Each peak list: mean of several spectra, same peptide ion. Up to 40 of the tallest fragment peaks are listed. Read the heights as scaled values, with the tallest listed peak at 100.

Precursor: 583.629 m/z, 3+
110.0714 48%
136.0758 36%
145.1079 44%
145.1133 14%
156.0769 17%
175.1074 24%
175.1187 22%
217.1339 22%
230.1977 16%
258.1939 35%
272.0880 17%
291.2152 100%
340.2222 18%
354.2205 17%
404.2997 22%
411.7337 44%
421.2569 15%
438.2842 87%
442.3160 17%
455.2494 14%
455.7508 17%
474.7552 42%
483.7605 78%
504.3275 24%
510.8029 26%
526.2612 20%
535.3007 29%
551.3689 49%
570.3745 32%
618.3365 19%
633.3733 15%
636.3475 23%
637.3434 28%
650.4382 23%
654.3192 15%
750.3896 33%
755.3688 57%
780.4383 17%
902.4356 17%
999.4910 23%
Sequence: [+144.1021]-IYNTNPFTQTYSR (very strong)
Mods: an iTRAQ 4-plex tag on the N-terminus; Calculated mass: 1747.8651 Da; Share of listed intensity explained: 33%; Bonds covered: 10 of 12
Assigned peaks: 136.0758 immonium Y; 145.1079 whole tag; 175.1187 y_1; 230.1977 a_1; 258.1939 b_1; 421.2569 b_2; 526.2612 y_4; 535.3007 b_3; 618.3365 b_4-H2O; 636.3475 b_4; 654.3192 y_5; 750.3896 b_5; 755.3688 y_6; 902.4356 y_7; 999.4910 y_8

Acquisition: organism=Plasmodium falciparum. Method used for fragmentation: HCD.